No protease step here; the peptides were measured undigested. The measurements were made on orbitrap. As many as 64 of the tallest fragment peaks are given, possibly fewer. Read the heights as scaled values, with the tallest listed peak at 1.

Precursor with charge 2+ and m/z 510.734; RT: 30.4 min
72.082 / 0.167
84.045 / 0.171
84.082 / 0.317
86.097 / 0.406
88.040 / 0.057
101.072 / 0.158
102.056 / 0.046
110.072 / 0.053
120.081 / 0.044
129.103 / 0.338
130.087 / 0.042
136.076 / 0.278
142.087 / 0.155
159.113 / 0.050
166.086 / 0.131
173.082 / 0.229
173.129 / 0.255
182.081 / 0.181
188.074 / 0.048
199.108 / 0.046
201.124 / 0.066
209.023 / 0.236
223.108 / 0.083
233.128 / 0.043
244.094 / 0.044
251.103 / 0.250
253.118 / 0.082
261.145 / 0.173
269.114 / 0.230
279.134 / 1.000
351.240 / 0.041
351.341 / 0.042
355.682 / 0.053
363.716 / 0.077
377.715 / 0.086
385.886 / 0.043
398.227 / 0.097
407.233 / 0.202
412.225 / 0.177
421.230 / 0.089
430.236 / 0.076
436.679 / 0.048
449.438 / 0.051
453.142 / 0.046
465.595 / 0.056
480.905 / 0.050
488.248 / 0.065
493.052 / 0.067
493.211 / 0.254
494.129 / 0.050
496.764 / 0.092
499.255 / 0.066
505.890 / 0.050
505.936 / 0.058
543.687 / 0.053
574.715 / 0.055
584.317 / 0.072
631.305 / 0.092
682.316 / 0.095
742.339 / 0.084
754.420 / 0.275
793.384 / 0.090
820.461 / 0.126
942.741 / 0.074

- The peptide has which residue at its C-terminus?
  Tyrosine (Y).

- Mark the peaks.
  182.08 y1 +Y | 279.13 y2 +P | 199.11 b2 +TP | 499.26 b5 +TAQ | 742.34 b7 +DQ | 84.05 imm(Q-NH3) | 88.04 imm(D) | 101.07 imm(Q) | 136.08 imm(Y)

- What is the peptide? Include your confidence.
  TPTAQDQPY
Probability correct: 0.95

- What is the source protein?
  Protein ITPRID2 (ITPRID2, P28290), residues 555 to 563.

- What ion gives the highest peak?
  Peak at m/z 279.134, assigned y2: the last 2 residues (PY), charge 1+.

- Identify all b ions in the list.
  b2, b5 and b7.